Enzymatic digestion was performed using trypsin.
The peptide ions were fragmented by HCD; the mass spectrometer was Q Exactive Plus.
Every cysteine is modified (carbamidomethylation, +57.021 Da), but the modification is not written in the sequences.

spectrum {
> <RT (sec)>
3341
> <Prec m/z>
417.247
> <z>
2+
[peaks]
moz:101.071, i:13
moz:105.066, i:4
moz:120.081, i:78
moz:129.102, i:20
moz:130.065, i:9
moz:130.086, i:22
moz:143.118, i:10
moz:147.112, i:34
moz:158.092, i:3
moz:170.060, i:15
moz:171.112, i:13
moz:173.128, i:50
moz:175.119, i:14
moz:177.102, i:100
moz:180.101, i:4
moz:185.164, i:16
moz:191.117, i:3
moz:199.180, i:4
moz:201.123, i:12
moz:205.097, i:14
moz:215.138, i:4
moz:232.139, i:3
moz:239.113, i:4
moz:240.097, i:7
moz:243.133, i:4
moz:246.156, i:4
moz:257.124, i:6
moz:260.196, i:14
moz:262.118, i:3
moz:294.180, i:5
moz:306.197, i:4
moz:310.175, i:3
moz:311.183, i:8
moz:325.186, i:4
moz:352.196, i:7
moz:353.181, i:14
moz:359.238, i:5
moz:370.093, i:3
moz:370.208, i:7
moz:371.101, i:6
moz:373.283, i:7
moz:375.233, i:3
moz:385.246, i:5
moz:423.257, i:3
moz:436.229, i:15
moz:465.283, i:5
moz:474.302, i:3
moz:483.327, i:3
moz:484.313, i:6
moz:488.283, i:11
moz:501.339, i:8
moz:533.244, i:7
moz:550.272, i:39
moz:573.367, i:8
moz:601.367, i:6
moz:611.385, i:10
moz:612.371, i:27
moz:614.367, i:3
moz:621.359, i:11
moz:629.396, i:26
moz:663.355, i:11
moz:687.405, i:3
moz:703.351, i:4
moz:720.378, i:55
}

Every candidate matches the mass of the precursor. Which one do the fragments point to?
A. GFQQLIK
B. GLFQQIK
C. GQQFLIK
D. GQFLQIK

Best fit: A

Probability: 99%
Peak assignments: 147.112 y1 | 260.196 y2 | 373.283 y3 | 501.339 y4 | 629.396 y5 | 205.097 b2 | 129.102 y1-H2O | 130.086 y1-NH3 | 483.327 y4-H2O | 484.313 y4-NH3 | 612.371 y5-NH3 | 177.102 a2 | 257.124 internal QQ | 370.208 internal QQL | 101.071 imm. Q | 120.081 imm. F